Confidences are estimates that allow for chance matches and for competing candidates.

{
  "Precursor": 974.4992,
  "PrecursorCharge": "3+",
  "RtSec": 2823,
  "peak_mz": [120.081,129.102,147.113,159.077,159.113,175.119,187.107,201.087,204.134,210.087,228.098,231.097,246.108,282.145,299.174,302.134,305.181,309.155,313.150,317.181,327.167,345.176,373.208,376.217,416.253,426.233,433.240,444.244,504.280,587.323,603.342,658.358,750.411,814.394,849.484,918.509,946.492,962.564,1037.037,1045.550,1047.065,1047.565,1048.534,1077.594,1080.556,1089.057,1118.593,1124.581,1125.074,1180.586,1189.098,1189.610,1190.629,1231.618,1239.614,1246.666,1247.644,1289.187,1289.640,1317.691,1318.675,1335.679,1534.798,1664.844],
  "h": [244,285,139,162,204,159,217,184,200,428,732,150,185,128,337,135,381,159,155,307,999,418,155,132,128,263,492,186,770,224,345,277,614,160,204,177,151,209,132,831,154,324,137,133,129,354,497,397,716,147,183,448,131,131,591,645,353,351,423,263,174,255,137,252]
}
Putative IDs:
1) ASSVVTEASPTNLNSKEEDLVFVAGATGK: 99%
Precursor neutral mass: 2920.476 Da | Stretches of unproven order: A1-S2, P10-T11, N12-L13, N14-K16
Interpreted peaks: 120.081 imm(F); 129.102 y1-H2O; 147.113 y1; 159.077 b2; 187.107 y2-NH3; 201.087 EA internal; 204.134 y2; 228.098 b3-H2O; 231.097 TE internal; 246.108 b3; 302.134 TEA internal; 305.181 y3; 313.150 PTN internal; 317.181 a4; 327.167 b4-H2O; 345.176 b4; 373.208 SSVV internal; 376.217 y4; 416.253 a5; 426.233 b5-H2O; 433.240 y5; 444.244 b5; 504.280 y6; 603.342 y7; 750.411 y8; 814.394 b9-H2O; 849.484 y9; 946.492 y18++; 962.564 y10; 1037.037 y20-NH3++; 1045.550 y20++; 1077.594 y11; 1089.057 y21++; 1124.581 y22++; 1125.074 y22++ M+1; 1180.586 y23-NH3++; 1189.098 y23++; 1189.610 y12-NH3; 1239.614 y24++; 1335.679 y13; 1664.844 y16

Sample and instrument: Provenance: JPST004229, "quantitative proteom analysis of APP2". The sample was prepared from Arabidopsis thaliana. Enzymatic digestion was performed using trypsin. For these measurements the instrument was Orbitrap Exploris 480 and fragmentation was done by HCD.